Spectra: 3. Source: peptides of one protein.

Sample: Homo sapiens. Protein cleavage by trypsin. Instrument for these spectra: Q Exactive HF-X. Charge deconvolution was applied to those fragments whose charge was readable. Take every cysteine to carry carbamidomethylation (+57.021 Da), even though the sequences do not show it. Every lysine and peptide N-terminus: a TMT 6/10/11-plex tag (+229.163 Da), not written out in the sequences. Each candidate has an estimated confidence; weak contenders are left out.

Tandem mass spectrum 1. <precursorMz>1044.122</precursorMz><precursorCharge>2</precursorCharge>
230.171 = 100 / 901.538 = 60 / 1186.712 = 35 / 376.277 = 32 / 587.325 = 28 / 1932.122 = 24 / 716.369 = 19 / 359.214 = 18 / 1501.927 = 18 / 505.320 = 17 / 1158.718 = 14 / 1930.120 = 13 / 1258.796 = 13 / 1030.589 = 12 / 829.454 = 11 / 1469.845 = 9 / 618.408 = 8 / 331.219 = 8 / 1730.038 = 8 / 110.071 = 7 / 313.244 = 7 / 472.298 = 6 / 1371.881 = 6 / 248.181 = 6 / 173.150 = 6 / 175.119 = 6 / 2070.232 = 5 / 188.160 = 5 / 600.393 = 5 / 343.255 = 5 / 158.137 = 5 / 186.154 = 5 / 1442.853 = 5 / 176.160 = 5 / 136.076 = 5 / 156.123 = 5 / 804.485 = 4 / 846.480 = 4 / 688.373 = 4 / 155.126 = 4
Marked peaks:
230.171,cleaved tag
331.219,a1
359.214,b1
376.277,y1
472.298,b2
505.320,y2
587.325,b3
600.393,y3-H2O
618.408,y3
688.373,a4
716.369,b4
804.485,y4
829.454,b5
901.538,y5
1158.718,a6
1186.712,b6
1258.796,y6
1371.881,y7
1469.845,b8
First choice: ELDELKPWIEK (99%)

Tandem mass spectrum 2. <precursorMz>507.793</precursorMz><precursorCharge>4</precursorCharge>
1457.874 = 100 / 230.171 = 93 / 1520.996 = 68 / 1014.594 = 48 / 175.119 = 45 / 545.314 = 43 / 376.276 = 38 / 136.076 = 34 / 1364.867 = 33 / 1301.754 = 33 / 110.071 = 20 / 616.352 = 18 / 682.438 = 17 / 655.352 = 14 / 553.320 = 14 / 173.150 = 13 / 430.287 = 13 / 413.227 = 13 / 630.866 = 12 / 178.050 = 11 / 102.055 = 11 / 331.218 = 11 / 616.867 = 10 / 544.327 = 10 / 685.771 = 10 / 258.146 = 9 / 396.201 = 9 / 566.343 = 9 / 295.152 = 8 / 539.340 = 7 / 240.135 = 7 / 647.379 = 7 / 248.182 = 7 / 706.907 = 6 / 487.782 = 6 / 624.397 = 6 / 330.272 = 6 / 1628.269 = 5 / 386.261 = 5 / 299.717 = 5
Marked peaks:
102.055,imm E
110.071,imm H
175.119,y1
230.171,cleaved tag
295.152,y2-NH3
331.218,b1
396.201,y3-NH3
413.227,y3
430.287,b2
544.327,internal GKE
545.314,b3
566.343,b7(2+)
616.352,b4
630.866,b8(2+)
647.379,y9-H2O(2+)
655.352,y5
706.907,y10(2+)
First choice: TVDATGKEIELTHR (99%)

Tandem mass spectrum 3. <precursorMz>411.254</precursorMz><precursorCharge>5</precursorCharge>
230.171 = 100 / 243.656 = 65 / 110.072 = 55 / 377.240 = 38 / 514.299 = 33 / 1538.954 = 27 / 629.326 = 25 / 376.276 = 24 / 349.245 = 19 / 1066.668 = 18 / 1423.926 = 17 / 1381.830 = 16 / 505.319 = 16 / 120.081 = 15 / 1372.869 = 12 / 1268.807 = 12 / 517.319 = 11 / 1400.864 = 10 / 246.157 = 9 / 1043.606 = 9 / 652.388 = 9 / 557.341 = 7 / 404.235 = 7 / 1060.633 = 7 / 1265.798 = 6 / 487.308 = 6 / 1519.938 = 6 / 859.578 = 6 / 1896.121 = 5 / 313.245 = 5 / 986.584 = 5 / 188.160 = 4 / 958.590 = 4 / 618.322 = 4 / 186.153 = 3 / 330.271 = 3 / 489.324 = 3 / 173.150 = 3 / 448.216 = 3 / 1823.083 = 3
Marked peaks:
110.072,imm H
120.081,imm F
230.171,cleaved tag
349.245,a1
376.276,y1
377.240,b1
487.308,y2-H2O
505.319,y2
514.299,b2
629.326,b3
652.388,y3
958.590,a4
986.584,b4
1043.606,b5
1066.668,y5
1372.869,a6
1400.864,b6
1423.926,y6
1538.954,y7
First choice: FHDKGKFEK (99%)

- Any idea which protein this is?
  U4/U6 small nuclear ribonucleoprotein Prp3 (PRPF3, O43395).

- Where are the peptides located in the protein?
  ELDELKPWIEK (7-17), TVDATGKEIELTHR (264-277), FHDKGKFEK (329-337).

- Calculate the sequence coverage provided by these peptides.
  The peptides cover 34 of the 683 residues, i.e. 5%.